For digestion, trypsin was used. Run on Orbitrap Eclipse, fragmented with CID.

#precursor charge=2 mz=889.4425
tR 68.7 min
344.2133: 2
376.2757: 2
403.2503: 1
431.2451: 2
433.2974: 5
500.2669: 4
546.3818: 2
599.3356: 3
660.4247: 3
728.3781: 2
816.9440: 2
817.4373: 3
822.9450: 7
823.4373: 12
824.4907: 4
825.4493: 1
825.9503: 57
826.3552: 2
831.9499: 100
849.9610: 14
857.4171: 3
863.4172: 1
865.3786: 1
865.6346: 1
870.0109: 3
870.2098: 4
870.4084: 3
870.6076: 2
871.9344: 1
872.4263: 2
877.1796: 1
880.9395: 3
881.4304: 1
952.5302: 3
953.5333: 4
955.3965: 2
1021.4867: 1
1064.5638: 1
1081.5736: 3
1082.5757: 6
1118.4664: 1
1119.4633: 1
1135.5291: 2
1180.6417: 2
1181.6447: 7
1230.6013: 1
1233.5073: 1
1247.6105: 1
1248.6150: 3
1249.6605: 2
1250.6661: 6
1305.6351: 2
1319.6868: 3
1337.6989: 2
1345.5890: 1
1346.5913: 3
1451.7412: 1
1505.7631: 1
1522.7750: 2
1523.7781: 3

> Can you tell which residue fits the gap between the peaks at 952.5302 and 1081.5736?
Spacing 129.0434 -> glutamate (E), residue mass 129.0426.

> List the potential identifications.
[TMT6plex]-NSS[Phospho]VEEYNIGK[TMT6plex]
Probability correct: 98%
Next best: nothing close

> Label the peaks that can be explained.
376.2757 is y1; 433.2974 is y2; 546.3818 is y3; 660.4247 is y4; 952.5302 is y6; 1081.5736 is y7; 1180.6417 is y8; 344.2133 is b1; 431.2451 is b2; 826.3552 is b5; 955.3965 is b6; 1118.4664 is b7; 1345.5890 is b9; 1249.6605 is y9-98; 500.2669 is b3-98; 599.3356 is b4-98; 728.3781 is b5-98; 857.4171 is b6-98; 1247.6105 is b9-98; 403.2503 is a2; 1119.4633 is b7 isotope

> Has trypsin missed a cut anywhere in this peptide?
No missed sites.

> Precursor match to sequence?
Since the calculated m/z is 889.4423, the error works out to +0.2 ppm.

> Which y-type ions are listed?
y1, y2, y3, y4, y6, y7 and y8.

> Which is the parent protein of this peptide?
Ribonuclease P protein subunit RPR2, putative (PF3D7_1327200, Q8IE34), residues 42 to 52.